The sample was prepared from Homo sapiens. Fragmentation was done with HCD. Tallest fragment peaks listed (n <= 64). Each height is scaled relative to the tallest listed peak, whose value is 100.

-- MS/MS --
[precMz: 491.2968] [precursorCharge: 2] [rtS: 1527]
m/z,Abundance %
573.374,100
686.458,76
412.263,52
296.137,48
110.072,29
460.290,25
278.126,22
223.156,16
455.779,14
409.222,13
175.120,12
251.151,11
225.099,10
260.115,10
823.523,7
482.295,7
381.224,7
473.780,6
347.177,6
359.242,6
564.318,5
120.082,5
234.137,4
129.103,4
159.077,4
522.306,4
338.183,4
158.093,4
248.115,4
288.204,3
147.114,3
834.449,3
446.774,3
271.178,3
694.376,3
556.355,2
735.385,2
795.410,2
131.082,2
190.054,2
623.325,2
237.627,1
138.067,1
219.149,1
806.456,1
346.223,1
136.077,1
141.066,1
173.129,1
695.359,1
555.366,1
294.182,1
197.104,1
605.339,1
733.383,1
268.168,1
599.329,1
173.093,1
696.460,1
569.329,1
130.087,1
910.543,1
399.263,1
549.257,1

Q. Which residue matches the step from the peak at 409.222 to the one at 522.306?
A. Subtraction gives 113.084, which matches the residue mass of leucine or isoleucine (L/I) (113.084).

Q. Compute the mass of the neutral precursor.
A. Using (m/z − 1.00728) × 2, the mass is 980.579 Da.

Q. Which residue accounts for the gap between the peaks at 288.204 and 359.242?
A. For a gap of 71.038, the match is alanine (A), with residue mass 71.037.

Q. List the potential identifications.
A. ASHILTALR (prob. 99%)

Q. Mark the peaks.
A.
y1: 175.120
y2: 288.204
y3: 359.242
y4: 460.290
y5: 573.374
y6: 686.458
y7: 823.523
y7 2+: 412.263
y8: 910.543
y8 2+: 455.779
b2: 159.077
b3: 296.137
b4: 409.222
b5: 522.306
y1-NH3: 158.093
y2-NH3: 271.178
y5-H2O: 555.366
y8-H2O 2+: 446.774
b2-H2O: 141.066
b3-H2O: 278.126
b6-H2O: 605.339
a2: 131.082
a4: 381.224
precursor-H2O 2+: 482.295
internal TA: 173.093
internal SH-CO: 197.104
internal HI-CO: 223.156
internal SH: 225.099
internal HI: 251.151
internal SHI: 338.183
internal ILTA: 399.263
immonium H: 110.072

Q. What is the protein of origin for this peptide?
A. DNA fragmentation factor subunit alpha (DFFA, O00273), residues 238 to 246.

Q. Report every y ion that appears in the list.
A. y1, y2, y3, y4, y5, y6, y7 and y8.

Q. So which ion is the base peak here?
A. Peak m/z 573.374 -> y5: the last 5 residues (LTALR), charge 1+.

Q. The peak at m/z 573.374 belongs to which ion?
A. mz=573.374; ion=y5; description=the last 5 residues (LTALR), charge 1+